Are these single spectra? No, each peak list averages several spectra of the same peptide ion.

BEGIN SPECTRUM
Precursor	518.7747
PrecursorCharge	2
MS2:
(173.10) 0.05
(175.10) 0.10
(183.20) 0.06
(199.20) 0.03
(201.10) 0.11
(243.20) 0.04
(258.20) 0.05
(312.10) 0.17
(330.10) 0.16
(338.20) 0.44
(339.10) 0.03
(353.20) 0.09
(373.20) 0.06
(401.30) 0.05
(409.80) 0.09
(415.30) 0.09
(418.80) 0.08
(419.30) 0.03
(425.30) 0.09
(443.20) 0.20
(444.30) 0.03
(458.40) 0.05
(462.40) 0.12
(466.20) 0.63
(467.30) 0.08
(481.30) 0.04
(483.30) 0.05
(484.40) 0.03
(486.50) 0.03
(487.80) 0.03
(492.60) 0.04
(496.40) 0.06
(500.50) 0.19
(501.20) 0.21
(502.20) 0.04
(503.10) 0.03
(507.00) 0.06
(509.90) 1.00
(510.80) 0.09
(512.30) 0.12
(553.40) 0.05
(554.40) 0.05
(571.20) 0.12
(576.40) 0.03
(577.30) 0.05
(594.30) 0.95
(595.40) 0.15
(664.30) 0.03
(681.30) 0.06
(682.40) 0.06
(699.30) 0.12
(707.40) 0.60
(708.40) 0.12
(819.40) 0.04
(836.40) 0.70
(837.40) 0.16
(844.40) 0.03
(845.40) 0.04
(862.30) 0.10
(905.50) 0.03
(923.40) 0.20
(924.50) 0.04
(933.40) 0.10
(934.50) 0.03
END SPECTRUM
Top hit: LSELQQYR (prob. 99%)
PTMs: none | Formula: C45H73N13O15 | Calculated monoisotopic mass: 1035.5349 Da | Share of listed intensity explained: 78% | Source protein: Switch-activating protein 1 (sap1, P40847) | Location: 123-130 | Species: Schizosaccharomyces pombe | Residues whose order the peaks leave open: none
Peak annotations: a2 (173.10) | y1 (175.10) | b2-H2O (183.20) | b2 (201.10) | b3-H2O (312.10) | b3 (330.10) | y2 (338.20) | y6-H2O^2 (409.80) | y6^2 (418.80) | b4-H2O (425.30) | b4 (443.20) | b4 iso1 (444.30) | y7^2 (462.40) | y3 (466.20) | y3 iso1 (467.30) | p-H2O^2 (509.90) | b5 (571.20) | y4-NH3 (577.30) | y4 (594.30) | y4 iso1 (595.40) | b6-H2O (681.30) | b6 (699.30) | y5 (707.40) | y5 iso1 (708.40) | y6-NH3 (819.40) | y6 (836.40) | y6 iso1 (837.40) | b7-H2O (844.40) | b7-NH3 (845.40) | b7 (862.30) | y7-H2O (905.50) | y7 (923.40) | y7 iso1 (924.50)

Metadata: The biological source of the sample is Schizosaccharomyces pombe. How were the ions fragmented? By CID. Low-resolution MS/MS; allow 0.5 m/z on fragment masses.